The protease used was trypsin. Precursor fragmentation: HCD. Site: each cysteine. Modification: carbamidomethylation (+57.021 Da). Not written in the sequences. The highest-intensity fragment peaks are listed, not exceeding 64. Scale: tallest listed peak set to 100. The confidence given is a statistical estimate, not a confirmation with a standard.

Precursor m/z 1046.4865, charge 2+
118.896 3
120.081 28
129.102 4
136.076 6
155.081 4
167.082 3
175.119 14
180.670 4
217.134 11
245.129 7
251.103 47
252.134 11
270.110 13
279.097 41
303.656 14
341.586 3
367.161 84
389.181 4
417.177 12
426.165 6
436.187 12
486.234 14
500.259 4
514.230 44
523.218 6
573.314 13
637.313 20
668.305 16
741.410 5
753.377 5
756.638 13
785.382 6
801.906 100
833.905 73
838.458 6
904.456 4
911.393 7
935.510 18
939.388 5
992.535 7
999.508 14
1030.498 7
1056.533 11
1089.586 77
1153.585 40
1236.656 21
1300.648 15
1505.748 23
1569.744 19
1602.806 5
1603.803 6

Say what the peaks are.
120.081: immonium F; 136.076: immonium Y; 175.119: y1; 251.103: a2; 252.134: int(PPG); 270.110: int(PGD); 279.097: b2; 367.161: int(PPGD); 417.177: int(PGDF); 426.165: b3; 500.259: y9++; 514.230: int(PPGDF); 523.218: b4; 573.314: y5-CH4SO; 637.313: y5; 753.377: y15-CH4SO++; 785.382: y15++; 801.906: y16-CH4SO++; 833.905: y16++; 838.458: y8-CH4SO; 911.393: a8; 935.510: y9-CH4SO; 939.388: b8; 992.535: y10-CH4SO; 999.508: y9; 1056.533: y10; 1089.586: y11-CH4SO; 1153.585: y11; 1236.656: y12-CH4SO; 1300.648: y12; 1505.748: y15-CH4SO; 1569.744: y15; 1602.806: y16-CH4SO; 1603.803: y16-CH4SO M+1

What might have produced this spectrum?
- DYFPPGDFPGPPPAPFAM(ox)R (99%)

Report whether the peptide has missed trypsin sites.
Missed cleavages: none.

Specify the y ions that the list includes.
y1, y5, y9, y10, y11, y12, y15 and y16.